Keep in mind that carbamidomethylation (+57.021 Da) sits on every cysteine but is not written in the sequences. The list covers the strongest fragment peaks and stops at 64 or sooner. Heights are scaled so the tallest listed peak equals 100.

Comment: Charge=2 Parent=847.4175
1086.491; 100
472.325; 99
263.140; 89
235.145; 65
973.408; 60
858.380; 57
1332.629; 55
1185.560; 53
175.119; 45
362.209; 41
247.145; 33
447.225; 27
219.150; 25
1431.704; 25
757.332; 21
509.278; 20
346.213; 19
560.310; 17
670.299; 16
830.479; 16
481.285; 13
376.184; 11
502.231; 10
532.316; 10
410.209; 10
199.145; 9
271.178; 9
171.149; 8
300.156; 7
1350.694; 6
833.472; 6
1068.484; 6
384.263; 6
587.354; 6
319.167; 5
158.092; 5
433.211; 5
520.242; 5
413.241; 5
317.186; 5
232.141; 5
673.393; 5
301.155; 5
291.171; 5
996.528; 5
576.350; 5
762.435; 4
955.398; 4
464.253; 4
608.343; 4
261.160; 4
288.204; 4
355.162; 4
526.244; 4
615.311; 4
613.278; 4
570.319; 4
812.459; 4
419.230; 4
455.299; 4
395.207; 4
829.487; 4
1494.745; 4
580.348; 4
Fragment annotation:
  175.12 y1 +R
  232.14 y2 +G
  395.21 y3 +Y
  526.24 y4 +M
  613.28 y5 +S
  670.30 y6 +G
  757.33 y7 +S
  858.38 y8 +T
  973.41 y9 +D
  1086.49 y10 +L
  1185.56 y11 +V
  1332.63 y12 +F
  1431.70 y13 +V
  263.14 b2 +YV
  362.21 b3 +V
  509.28 b4 +F
  608.34 b5 +V
  158.09 y1-NH3
  955.40 y9-H2O
  1068.48 y10-H2O
  235.15 a2
  481.29 a4
  580.35 a5
  171.15 VV-CO internal
  199.15 VV internal
  219.15 VF-CO internal
  247.15 VF internal
  346.21 VVF internal
Proposed sequence: YVVFVLDTSGSMYGR
Conf.: 99%
Alternatives: none found
Calculated monoisotopic mass: 1692.8181 Da
Precursor mass error: +1.4 ppm
Matched intensity: 70%
Backbone bonds with an ion: 13 of 14
Precursor neutral mass: 1692.820 Da

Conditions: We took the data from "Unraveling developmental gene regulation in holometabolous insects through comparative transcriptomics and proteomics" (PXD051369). The biological source of the sample is Bombyx mori. Sample conditions: material: whole animal; time: pupa, day 3 post-pupation; stage: pupa. The digest was prepared with trypsin. Fragmentation: HCD; instrument: Orbitrap Exploris 480.